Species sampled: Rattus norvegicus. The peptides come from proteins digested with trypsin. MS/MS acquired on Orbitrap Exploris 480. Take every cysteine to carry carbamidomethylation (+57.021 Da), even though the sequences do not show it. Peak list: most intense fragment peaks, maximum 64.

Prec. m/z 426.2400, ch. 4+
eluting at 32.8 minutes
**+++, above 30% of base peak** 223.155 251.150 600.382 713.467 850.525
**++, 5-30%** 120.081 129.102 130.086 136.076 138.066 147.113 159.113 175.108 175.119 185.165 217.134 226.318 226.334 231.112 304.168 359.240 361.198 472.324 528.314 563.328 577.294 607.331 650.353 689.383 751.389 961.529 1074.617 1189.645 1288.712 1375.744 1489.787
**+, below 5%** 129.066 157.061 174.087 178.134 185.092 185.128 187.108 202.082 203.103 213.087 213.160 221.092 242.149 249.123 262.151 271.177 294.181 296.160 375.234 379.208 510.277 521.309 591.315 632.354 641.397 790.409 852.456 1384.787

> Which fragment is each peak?
136.076: Y immonium | 175.119: y1 | 185.165: a2 | 213.160: b2 | 961.529: y7 | 1074.617: y8 | 1189.645: y9 | 1288.712: y10 | 1375.744: y11 | 1489.787: y12

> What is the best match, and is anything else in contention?
VINSVDIKQNRPYR
Conf.: 99%

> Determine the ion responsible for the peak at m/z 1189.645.
m/z 1189.645 is identified as y9, representing the last 9 residues (DIKQNRPYR), charge 1+.

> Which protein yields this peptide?
WD repeat-containing protein 1 (Wdr1, Q5RKI0), residues 148 to 161.

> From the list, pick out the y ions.
y1, y7, y8, y9, y10, y11 and y12.

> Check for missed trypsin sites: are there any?
1 (after K8).